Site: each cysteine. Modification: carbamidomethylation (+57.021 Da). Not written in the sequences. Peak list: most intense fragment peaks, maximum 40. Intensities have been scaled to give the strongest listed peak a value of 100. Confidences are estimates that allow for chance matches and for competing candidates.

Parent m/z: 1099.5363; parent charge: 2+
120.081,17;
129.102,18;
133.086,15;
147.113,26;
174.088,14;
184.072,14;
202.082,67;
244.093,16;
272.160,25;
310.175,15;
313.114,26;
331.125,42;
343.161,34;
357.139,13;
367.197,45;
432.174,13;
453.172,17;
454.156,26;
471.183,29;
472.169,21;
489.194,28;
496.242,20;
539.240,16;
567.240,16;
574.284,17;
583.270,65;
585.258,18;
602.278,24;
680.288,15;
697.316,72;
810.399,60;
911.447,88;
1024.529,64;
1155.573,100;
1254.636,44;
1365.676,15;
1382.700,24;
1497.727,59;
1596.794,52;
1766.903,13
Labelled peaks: y1-H2O 129.10; y1 147.11; a2 174.09; b2-H2O 184.07; b2 202.08; internal DQ 244.09; internal TGI 272.16; y2 310.18; b3-H2O 313.11; b3 331.13; internal VDQ 343.16; y3 367.20; b4 432.17; b5-H2O 471.18; b5-NH3 472.17; b5 489.19; y4 496.24; a6 574.28; y5 583.27; b6 602.28; y6-NH3 680.29; y6 697.32; y7 810.40; y8 911.45; y9 1024.53; y10 1155.57; y11 1254.64; y12-NH3 1365.68; y12 1382.70; y13 1497.73; y14 1596.79; y16 1766.90
Best candidate: NSETGIVDQVMLTLNSEGYK [99%]
Modifications: none | Formula: C93H152N24O35S | Monoisotopic mass: 2197.0573 Da | Precursor error: +0.4 ppm | Explained intensity: 89% | Bonds covered: 18 of 19 | Measured neutral mass: 2197.058 Da

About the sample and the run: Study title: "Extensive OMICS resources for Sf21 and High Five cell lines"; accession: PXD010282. Species listed for the study: Spodoptera frugiperda and Trichoplusia ni. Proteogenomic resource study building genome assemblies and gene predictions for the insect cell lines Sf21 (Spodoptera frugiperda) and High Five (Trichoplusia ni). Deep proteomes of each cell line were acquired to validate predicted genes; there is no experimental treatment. Sample details: strain: Sf21; material: cells; extract: tryptic peptides, high pH reversed-phase prefractionated; method: MaxQuant Andromeda peak list, HCD FTMS. Proteins were cut into peptides with trypsin. Charge deconvolution was applied to those fragments whose charge was readable.